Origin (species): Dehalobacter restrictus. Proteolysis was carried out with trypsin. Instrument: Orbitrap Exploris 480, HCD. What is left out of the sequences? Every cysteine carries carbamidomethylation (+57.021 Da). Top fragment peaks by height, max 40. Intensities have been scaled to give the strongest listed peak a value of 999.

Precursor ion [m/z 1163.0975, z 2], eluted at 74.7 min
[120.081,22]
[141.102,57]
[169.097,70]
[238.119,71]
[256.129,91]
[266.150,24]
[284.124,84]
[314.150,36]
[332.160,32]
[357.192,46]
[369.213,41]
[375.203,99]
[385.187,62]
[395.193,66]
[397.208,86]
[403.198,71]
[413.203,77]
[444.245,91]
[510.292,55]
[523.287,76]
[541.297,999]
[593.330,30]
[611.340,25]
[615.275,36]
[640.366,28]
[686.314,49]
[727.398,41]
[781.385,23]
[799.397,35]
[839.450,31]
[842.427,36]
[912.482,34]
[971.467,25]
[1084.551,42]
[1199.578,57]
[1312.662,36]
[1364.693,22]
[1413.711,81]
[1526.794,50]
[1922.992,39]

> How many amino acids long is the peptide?
22 residues in total.

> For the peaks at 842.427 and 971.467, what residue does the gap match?
Peak-to-peak difference 129.040; matches glutamate (E), residue mass 129.043.

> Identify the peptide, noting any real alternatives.
#1 APSFPADIITLDLEDSVPPAEK (prob. 0.99)

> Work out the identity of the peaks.
y4: 444.245
y5: 541.297
y6: 640.366
y7: 727.398
y8: 842.427
y9: 971.467
y10: 1084.551
y11: 1199.578
y12: 1312.662
y13: 1413.711
y14: 1526.794
y18: 1922.992
b2: 169.097
b3: 256.129
b4: 403.198
b7: 686.314
b8: 799.397
b9: 912.482
y5-18: 523.287
b3-18: 238.119
b4-18: 385.187
b8-18: 781.385
a2: 141.102
a4: 375.203
internal-PPA: 266.150
internal-PAD: 284.124
internal-PSF-18: 314.150
internal-PSF: 332.160
internal-PPAE: 395.193
internal-PADI: 397.208
internal-PADII: 510.292
internal-PADIIT: 611.340
internal-PSFPAD: 615.275
immonium F: 120.081

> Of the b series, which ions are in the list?
b2, b3, b4, b7, b8 and b9.

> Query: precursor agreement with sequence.
Expected m/z 1163.0967; deviation +0.7 ppm.

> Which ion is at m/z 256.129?
m/z 256.129 = b3; the first 3 residues (APS), charge 1+.

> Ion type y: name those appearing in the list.
y4, y5, y6, y7, y8, y9, y10, y11, y12, y13, y14 and y18.